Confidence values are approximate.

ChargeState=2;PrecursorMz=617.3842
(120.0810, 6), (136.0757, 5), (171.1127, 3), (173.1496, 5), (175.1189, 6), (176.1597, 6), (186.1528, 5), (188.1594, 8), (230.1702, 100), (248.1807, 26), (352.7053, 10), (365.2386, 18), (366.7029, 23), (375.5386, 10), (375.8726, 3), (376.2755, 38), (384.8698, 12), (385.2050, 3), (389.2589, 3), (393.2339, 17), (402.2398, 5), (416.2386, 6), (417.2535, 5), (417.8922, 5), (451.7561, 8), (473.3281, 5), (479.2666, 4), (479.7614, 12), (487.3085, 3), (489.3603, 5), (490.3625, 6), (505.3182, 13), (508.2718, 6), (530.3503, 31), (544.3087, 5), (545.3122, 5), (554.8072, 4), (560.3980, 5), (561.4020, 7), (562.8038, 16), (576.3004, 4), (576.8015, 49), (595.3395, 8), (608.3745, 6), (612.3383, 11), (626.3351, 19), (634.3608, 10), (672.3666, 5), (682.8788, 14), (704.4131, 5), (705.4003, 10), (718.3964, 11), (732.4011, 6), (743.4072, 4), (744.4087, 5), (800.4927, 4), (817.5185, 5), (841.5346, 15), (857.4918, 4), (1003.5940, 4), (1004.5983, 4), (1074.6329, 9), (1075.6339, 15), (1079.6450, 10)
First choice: (+229.16)-YPTLPGK(+229.16), probability 60% or anything else, probability 40%
Precursor neutral mass: 1232.754 Da
Identified fragments:
ion	m/z
imm(Y)	136.08
intact tag	230.17
a1	365.24
y1	376.28
b1	393.23
y3	530.35
parent-H2O²⁺	608.37
b4	704.41
y6	841.53

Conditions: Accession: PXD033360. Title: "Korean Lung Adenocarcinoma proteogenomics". Species of origin: Homo sapiens. Sample details: material: lung tissue; clinical group: never-smoker lung adenocarcinoma without EGFR or ALK alteration; extract: tryptic peptides, high-pH reversed-phase fraction, global proteome; fraction: 20. Enzyme: trypsin. Fragmentation by HCD; spectra measured on Q Exactive.